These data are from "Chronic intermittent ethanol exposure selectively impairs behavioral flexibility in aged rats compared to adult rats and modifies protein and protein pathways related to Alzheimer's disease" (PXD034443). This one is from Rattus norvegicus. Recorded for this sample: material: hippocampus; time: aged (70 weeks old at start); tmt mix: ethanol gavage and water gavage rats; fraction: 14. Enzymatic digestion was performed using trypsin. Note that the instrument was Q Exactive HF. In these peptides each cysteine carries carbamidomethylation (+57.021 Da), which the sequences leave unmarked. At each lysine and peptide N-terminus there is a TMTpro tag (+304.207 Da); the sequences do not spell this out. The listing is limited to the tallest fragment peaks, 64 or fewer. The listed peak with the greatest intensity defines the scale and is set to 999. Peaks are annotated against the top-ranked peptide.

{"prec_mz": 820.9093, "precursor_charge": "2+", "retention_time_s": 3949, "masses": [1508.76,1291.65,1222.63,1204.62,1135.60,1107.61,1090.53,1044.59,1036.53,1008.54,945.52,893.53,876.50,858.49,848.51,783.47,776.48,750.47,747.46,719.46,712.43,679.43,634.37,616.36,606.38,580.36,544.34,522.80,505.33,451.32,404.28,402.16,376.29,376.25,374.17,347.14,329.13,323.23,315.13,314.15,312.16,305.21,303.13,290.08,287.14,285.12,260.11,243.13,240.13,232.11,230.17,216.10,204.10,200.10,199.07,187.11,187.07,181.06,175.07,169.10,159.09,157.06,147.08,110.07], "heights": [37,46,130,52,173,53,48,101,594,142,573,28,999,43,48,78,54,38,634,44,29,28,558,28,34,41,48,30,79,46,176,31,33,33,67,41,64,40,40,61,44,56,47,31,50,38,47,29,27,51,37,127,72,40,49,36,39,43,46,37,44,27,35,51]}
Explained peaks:
204.10 y(2)
404.28 b(1)
505.33 b(2)
634.37 b(3)
747.46 b(4)
876.50 b(5)
1036.53 b(6)
1135.60 b(7)
1222.63 b(8)
1508.76 b(11)
187.07 y(2)-NH3
314.15 y(3)-H2O
315.13 y(3)-NH3
402.16 y(4)-NH3
616.36 b(3)-H2O
858.49 b(5)-H2O
1204.62 b(8)-H2O
1291.65 b(9)-H2O
376.29 a(1)
606.38 a(3)
719.46 a(4)
848.51 a(5)
1008.54 a(6)
1107.61 a(7)
147.08 internal SS-CO
157.06 internal SS-H2O
169.10 internal VS-H2O
175.07 internal SS
187.11 internal VS
200.10 internal QA
216.10 internal SQ
232.11 internal CV-CO
243.13 internal EL
260.11 internal CV
285.12 internal SSQ-H2O
287.14 internal SQA
290.08 internal EC
303.13 internal SSQ
329.13 internal CVS-H2O
347.14 internal CVS
374.17 internal SSQA
305.21 tag ion
Candidates, best first:
1) VTELECVSSQAN (99%)
Molecular formula: C61[13C]7H114N16[15N]2O26S
Share of listed intensity explained: 77%
Protein match: Homer protein homolog 1 (Homer1, Q9Z214)
Taxon: Rattus norvegicus
Stretches of unproven order: S9-Q10